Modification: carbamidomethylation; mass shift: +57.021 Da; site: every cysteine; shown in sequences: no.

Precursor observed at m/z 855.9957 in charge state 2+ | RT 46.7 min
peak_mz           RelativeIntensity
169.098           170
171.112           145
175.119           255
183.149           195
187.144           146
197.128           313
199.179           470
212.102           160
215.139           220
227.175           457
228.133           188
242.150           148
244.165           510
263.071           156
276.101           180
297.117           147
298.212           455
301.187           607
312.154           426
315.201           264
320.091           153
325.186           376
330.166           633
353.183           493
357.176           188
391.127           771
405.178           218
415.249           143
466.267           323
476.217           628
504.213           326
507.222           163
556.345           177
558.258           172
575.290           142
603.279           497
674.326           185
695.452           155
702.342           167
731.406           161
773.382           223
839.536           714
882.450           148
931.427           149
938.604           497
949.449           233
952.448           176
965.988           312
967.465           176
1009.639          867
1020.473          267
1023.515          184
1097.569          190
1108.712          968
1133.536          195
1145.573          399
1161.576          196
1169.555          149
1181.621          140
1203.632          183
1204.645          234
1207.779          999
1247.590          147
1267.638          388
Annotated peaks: y(2) +PK (244.165), y(3) +A (315.201), y(5) +QL (556.345), y(8) +GLL (839.536), y(9) +V (938.604), y(10) +A (1009.639), y(11) +V (1108.712), y(12) +V (1207.779), b(3) +AGM[Oxidation] (276.101), b(4) +D (391.127), b(5) +I (504.213), b(6) +V (603.279), b(7) +V (702.342), b(8) +A (773.382), b(3)-64 (212.102), a(5) (476.217), internal AVG (228.133), internal GM[Oxidation]D (320.091)
Hits:
  AGM[Oxidation]DIVVAVGLLQLAPK (confidence 99%)
PTMs: oxidation on M3; Formula: C77H135N19O22S; Calculated mass: 1709.9750 Da; Intensity explained: 42%; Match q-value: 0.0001; Observed mass: 1709.977 Da

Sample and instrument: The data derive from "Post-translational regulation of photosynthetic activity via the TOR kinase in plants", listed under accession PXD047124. Sample organism: Nicotiana benthamiana. Recorded for this sample: material: leaf; treatment: biotin labelling; extract: streptavidin enrichment of biotinylated proteins. Digest: trypsin. How were the spectra acquired? On Q Exactive, using HCD.